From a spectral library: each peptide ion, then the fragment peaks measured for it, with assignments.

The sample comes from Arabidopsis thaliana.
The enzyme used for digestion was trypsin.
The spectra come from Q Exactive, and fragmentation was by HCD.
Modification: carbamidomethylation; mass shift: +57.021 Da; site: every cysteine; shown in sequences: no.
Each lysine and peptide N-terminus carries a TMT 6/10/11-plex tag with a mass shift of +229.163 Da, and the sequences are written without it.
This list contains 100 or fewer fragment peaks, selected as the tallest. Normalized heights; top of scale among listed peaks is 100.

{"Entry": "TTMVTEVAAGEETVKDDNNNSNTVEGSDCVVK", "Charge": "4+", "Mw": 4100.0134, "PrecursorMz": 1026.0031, "msms": {"138.0548": 79,"168.0639": 23,"173.4452": 100,"173.4647": 60,"186.0739": 15,"204.0866": 72,"216.0961": 17,"230.1676": [49, "cleaved tag"],"248.1803": 67,"376.2771": [96, "y1"],"405.2952": 17,"405.3672": 18,"437.7285": 29,"438.2360": 17,"457.3972": 16,"475.3446": [81, "y2"],"496.2633": 28,"531.7877": 27,"563.3124": [19, "b3"],"574.4123": [29, "y3"],"662.3779": [21, "b4"],"701.8800": 15,"734.4308": [22, "y4"],"751.3278": 21,"757.3895": 16,"763.4031": [19, "b5"],"800.4831": 18,"810.4498": 16,"849.4650": [21, "y5"],"892.4605": [75, "b6"],"904.3962": 20,"913.4555": 16,"926.4512": 15,"936.4863": [24, "y6"],"937.4749": 15,"947.4849": 15,"952.7076": 15,"955.6802": 19,"956.0690": 23,"956.2825": 18,"956.4826": 16,"957.4882": 19,"983.7352": 16,"990.5176": 20,"991.5110": [40, "b7"],"992.5272": 19,"993.5144": [78, "y7"],"996.3065": 25,"999.2249": 15,"999.4779": 18,"1002.5030": 23,"1003.5281": [49, "b15^2"],"1005.1279": 15,"1005.5037": 21,"1008.4371": 29,"1009.4340": 37,"1010.5056": 16,"1011.5049": 22,"1012.1909": 43,"1016.9872": 31,"1017.4824": 43,"1019.8684": 18,"1061.0499": [17, "b16^2"],"1061.5300": 19,"1062.5818": [37, "b8"],"1063.5454": 19,"1077.4813": 17,"1082.8303": 23,"1104.2749": 16,"1104.5436": [25, "y8-H2O"],"1105.5806": 18,"1119.5509": 16,"1122.5760": [66, "y8"],"1123.5638": 28,"1133.5963": [30, "b9"],"1139.6057": 18,"1143.5681": 17,"1144.0938": 17,"1175.5803": [26, "b18^2"],"1185.5839": 17,"1190.3441": 21,"1194.3455": 31,"1194.6010": 49,"1194.8629": 29,"1206.5735": 16,"1232.6080": [17, "b19^2"],"1233.1161": [29, "b19^2 iso1"],"1245.1075": 17,"1245.6317": 24,"1286.1932": 17,"1287.3701": 17,"1289.6161": [21, "b20^2"],"1290.1713": 20,"1290.6080": 27,"1332.6371": 17,"1370.6899": 19,"1460.7648": 20,"1676.9797": 16,"1831.1366": 17,"1927.6890": 24}}
Certainty: 0.90

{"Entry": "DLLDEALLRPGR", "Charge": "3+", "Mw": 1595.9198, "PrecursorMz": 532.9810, "msms": {"102.0540": [7, "imm(E)"],"108.1712": 2,"112.0859": [7, "imm(R-NH3)"],"115.2864": 2,"134.3370": 2,"173.4415": 16,"173.4607": 38,"175.1176": [18, "y1"],"192.3491": 4,"230.1691": [13, "cleaved tag"],"245.0757": [6, "int DE"],"248.1787": 5,"312.1630": [12, "y3-NH3"],"329.1924": [48, "y3"],"345.0198": 5,"345.1964": [23, "b1"],"347.7166": [7, "y6-NH3^2"],"382.5380": 5,"383.1001": 5,"391.7528": [51, "y7^2"],"406.7017": 6,"408.2178": 5,"443.2714": 6,"456.2738": [81, "y8^2"],"458.2792": [19, "b2"],"468.2659": [17, "y4-NH3"],"474.5873": 5,"519.3058": 6,"556.3576": 5,"570.3364": [6, "y10^2"],"571.3688": [28, "b3"],"581.3497": [39, "y5-NH3"],"584.9907": 5,"598.0622": 5,"626.8704": [31, "y11^2"],"634.8718": [9, "b9^2"],"683.4727": 6,"684.8858": 8,"686.3920": [100, "b4"],"688.3847": 6,"694.4344": [21, "y6-NH3"],"711.9052": [12, "b11^2"],"719.9029": 15,"720.4074": 51,"727.2266": 5,"765.4725": [11, "y7-NH3"],"787.4366": [10, "a5"],"814.4612": 5,"815.4344": [44, "b5"],"860.2502": 5,"873.5640": 6,"886.4675": [51, "b6"],"894.5219": [7, "y8-NH3"],"916.3860": 5,"999.5599": [13, "b7"],"1009.5513": [9, "y9-NH3"],"1059.3781": 6,"1133.3528": 5,"1176.2607": 5,"1449.7493": 6,"1462.2574": 7,"1566.2637": 5}}
Certainty: 0.99

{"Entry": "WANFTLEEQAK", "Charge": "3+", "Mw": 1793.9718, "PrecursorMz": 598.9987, "msms": {"102.0541": [6, "imm(E)"],"120.0807": [32, "imm(F)"],"136.0748": 3,"155.0800": 4,"169.1328": 3,"173.4549": 18,"175.1173": 7,"186.0880": [3, "int AN"],"187.1425": [7, "int TL-CO"],"195.0757": 3,"197.1280": [3, "int TL-H2O"],"211.1440": 3,"215.1399": [13, "int TL"],"230.1458": 3,"230.1704": [34, "cleaved tag"],"240.0970": [11, "int EQ-H2O"],"241.0806": [12, "int EE-H2O"],"243.1329": [16, "int LE"],"248.1797": 16,"258.1073": [4, "int EQ"],"259.0902": [6, "int EE"],"262.1498": 3,"279.1822": 11,"328.1297": 4,"329.2352": 3,"345.1547": 3,"351.1290": 3,"359.2485": [3, "y1-NH3"],"369.1399": 4,"375.2709": 3,"376.2748": [91, "y1"],"388.2567": [3, "a1"],"400.2296": 9,"402.2221": 3,"402.7222": 5,"407.2132": 5,"407.7068": 24,"416.2152": 27,"422.2397": 4,"425.2269": 7,"447.3119": [100, "y2"],"447.3852": 3,"449.3127": 4,"458.7659": 5,"459.2752": 5,"473.3284": 21,"487.2860": [22, "b2"],"544.3615": 4,"557.3583": [5, "y3-H2O"],"558.3464": [24, "y3-NH3"],"568.7914": 9,"575.3710": [54, "y3"],"585.3092": 20,"601.3281": [73, "b3"],"639.3743": 3,"658.4073": 6,"669.3696": 6,"686.4040": [9, "y4-H2O"],"687.3947": 9,"698.3853": 4,"699.3896": 4,"700.3320": 14,"703.4103": 3,"704.4136": [41, "y4"],"716.0482": 4,"720.4032": [13, "a4"],"747.3771": 4,"747.6785": 3,"748.3978": [54, "b4"],"753.3958": 4,"754.3976": 21,"797.4360": 4,"798.4214": 4,"805.4205": 15,"813.4202": 6,"815.4512": [10, "y5-H2O"],"816.4398": 8,"821.4469": [10, "a5"],"826.4424": 3,"827.4504": 6,"831.4344": [52, "b5-H2O"],"833.4535": [35, "y5"],"848.4443": 4,"849.4451": [73, "b5"],"885.4427": 8,"934.5395": [6, "a6"],"935.5310": 3,"944.5237": [9, "b6-H2O"],"946.5472": [12, "y6"],"962.5274": [24, "b6"],"968.4791": 6,"986.4832": 5,"1040.6267": 6,"1041.6445": 10,"1042.6278": 7,"1044.6346": 5,"1063.5756": [3, "a7"],"1079.1290": 3,"1091.5687": [19, "b7"],"1220.6194": [8, "b8"]}}
Certainty: 0.99

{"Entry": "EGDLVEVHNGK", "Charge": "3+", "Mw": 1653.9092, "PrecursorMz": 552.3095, "msms": {"110.0711": [28, "imm(H)"],"173.1276": 4,"173.4493": 15,"175.1170": 7,"223.0807": 4,"230.1701": [23, "cleaved tag"],"237.1329": 3,"248.1803": 33,"317.6536": 5,"333.1971": 6,"342.7021": [7, "y4^2"],"363.1390": 5,"376.2751": [22, "y1"],"396.2130": 8,"416.2350": [3, "b2"],"430.5704": 13,"432.2930": 6,"433.2271": 3,"433.2964": [100, "y2"],"436.2448": 10,"438.9106": 3,"444.2618": 11,"444.7628": 68,"444.9091": 5,"454.2490": 7,"459.9240": 8,"478.9271": 5,"490.2594": 6,"491.3073": 11,"495.2603": 5,"497.9392": 4,"499.2934": 10,"500.9361": 4,"504.2849": 4,"506.6107": 13,"512.7884": 13,"513.2917": 83,"515.2714": 5,"520.9483": 3,"530.3054": [5, "y3-NH3"],"530.9612": 9,"531.2740": 3,"531.6291": 6,"532.3646": 72,"543.3033": 3,"543.8057": 5,"547.3419": [14, "y3"],"555.8400": 10,"569.3337": 5,"569.8344": 32,"578.3405": 4,"588.3146": 4,"614.3754": 10,"615.3708": 4,"631.4387": 13,"632.3568": 4,"641.3380": 6,"644.3403": [7, "b4"],"645.3566": 16,"652.3165": 7,"653.8622": 5,"654.3681": 22,"655.3634": 4,"667.3665": [3, "y4-NH3"],"680.8738": 3,"683.3809": 3,"683.7086": 6,"684.3940": [6, "y4"],"701.3965": 6,"709.3773": 6,"717.8838": 3,"737.3967": 3,"737.9005": 5,"739.4069": 3,"743.4176": [10, "b5"],"744.4073": 3,"746.4146": 6,"749.8990": 6,"750.3981": 7,"750.9048": 13,"759.4199": 10,"759.9094": 9,"765.4047": 6,"766.3980": 4,"768.4191": 4,"781.4081": 3,"789.4905": 6,"791.4235": 10,"800.4662": 7,"830.4477": 3,"860.5505": 3,"864.4686": 6,"872.4555": [16, "b6"],"888.5116": 10,"945.5073": 5,"946.5157": 11,"971.5206": [6, "b7"],"1011.5745": [4, "y7"],"1025.5688": 9,"1138.6462": 3}}
Certainty: 0.99

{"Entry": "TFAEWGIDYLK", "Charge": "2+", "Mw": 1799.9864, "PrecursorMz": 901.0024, "msms": {"120.0796": [10, "imm(F)"],"136.0754": [73, "imm(Y)"],"173.4562": 32,"175.1176": 8,"185.0901": 9,"213.0868": 46,"230.1698": [74, "cleaved tag"],"244.0907": 15,"248.1781": 10,"326.1691": 20,"331.2159": [10, "b1"],"343.2522": 10,"376.2750": [100, "y1"],"409.2027": 7,"424.2208": 9,"427.2172": 6,"429.2113": 14,"433.2936": 13,"438.2194": 15,"447.3116": 73,"454.1893": 7,"472.2963": 27,"475.3428": 8,"478.2831": [7, "b2"],"489.3555": [9, "y2"],"515.2974": 11,"520.1837": 7,"524.2292": 7,"529.2733": 12,"537.7861": 7,"542.2394": 19,"549.3200": [16, "b3"],"557.3798": 6,"560.3962": 49,"585.3768": 16,"588.4250": 9,"603.4005": 7,"629.2805": 6,"650.3608": 9,"652.4227": [21, "y3"],"653.4164": 6,"659.3504": 7,"662.3682": [7, "y9^2"],"663.3608": 9,"678.3648": [17, "b4"],"689.4393": 23,"734.4021": 9,"740.2982": 7,"767.4478": [6, "y4"],"776.4708": 39,"791.4171": 22,"795.5084": 8,"804.4811": 8,"847.5121": 15,"848.5351": 22,"849.5187": 10,"864.4337": [12, "b5"],"866.4533": 11,"869.9398": 9,"873.4919": 19,"874.4584": 17,"875.4460": 9,"883.5330": 9,"891.4946": 37,"892.4731": [41, "precursor-NH3^2"],"893.4547": 17,"919.4808": 8,"921.4719": [9, "b6"],"937.5477": [19, "y6"],"944.5250": 8,"962.5226": 7,"971.4910": 6,"974.5392": 7,"988.5755": 16,"989.5638": 8,"990.5116": 11,"992.5481": 43,"1005.5450": 27,"1034.5316": [7, "b7"],"1074.5631": 69,"1092.5775": 50,"1094.5640": 11,"1102.5708": 7,"1105.6162": [14, "y7-H2O"],"1123.6172": [8, "y7"],"1130.6084": 8,"1149.5626": [15, "b8"],"1150.5819": 7,"1216.7032": 9,"1217.7113": 10,"1220.6571": 11,"1221.6434": 7,"1227.6400": 15,"1237.6241": 32,"1239.6180": 7,"1255.6373": 35,"1299.6992": 6,"1317.7089": 62,"1368.7235": 30,"1644.8555": 7}}
Certainty: 0.99